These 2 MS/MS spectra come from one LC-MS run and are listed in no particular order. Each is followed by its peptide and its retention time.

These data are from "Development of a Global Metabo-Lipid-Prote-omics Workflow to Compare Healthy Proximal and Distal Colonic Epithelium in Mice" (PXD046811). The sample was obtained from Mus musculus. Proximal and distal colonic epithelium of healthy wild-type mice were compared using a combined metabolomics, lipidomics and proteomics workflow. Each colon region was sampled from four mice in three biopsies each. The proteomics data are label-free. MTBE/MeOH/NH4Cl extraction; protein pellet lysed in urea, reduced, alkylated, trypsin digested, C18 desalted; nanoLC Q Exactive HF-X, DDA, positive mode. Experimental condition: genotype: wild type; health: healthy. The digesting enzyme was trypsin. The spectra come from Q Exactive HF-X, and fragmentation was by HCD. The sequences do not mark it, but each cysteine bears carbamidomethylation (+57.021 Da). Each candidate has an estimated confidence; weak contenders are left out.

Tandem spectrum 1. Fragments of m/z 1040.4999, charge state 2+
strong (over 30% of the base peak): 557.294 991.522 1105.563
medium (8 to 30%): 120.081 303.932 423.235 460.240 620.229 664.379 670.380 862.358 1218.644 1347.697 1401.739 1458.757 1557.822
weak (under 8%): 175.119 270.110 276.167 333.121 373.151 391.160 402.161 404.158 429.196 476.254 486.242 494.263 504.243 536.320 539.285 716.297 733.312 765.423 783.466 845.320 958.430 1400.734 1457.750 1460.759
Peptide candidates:
1) DTANW(+31.99)LEINPETGAIFTR, probability 90%
Assignments: 991.522 = y9 | 1105.563 = y10 | 1218.644 = y11 | 1347.697 = y12 | 423.235 = y3 | 620.229 = b5 | 120.081 = F immonium | 862.358 = b7 | 664.379 = y6 | 402.161 = b4 | 765.423 = y7 | 1460.759 = y13 | 733.312 = b6 | 845.320 = b7-NH3 | 536.320 = y4 | 270.110 = b3-H2O | 716.297 = b6-NH3 | 276.167 = y2 | 175.119 = y1 | 404.158 = ANW(+31.99) internal | 333.121 = NW(+31.99) internal | 958.430 = b8-NH3
Eluted at 101.0 min

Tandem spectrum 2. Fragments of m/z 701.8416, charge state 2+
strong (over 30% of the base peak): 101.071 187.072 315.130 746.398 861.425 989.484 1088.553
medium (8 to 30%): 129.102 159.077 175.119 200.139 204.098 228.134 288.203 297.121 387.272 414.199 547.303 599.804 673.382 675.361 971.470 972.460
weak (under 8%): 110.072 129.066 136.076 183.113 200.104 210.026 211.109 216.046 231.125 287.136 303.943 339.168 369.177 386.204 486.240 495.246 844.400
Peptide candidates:
1) DAQVQN(+0.98)AQCVLR, probability 99%
Assignments: 315.130 = b3 | 989.484 = y8 | 861.425 = y7 | 101.071 = Q immonium | 1088.553 = y9 | 187.072 = b2 | 746.398 = y6 | 414.199 = b4 | 159.077 = a2 | 972.460 = y8-NH3 | 175.119 = y1 | 675.361 = y5 | 288.203 = y2 | 547.303 = y4 | 228.134 = QV internal | 297.121 = b3-H2O | 200.139 = QV-CO internal | 387.272 = y3 | 200.104 = AQ internal | 386.204 = a4 | 495.246 = y8(2+) | 844.400 = y7-NH3 | 287.136 = a3
Eluted at 54.7 min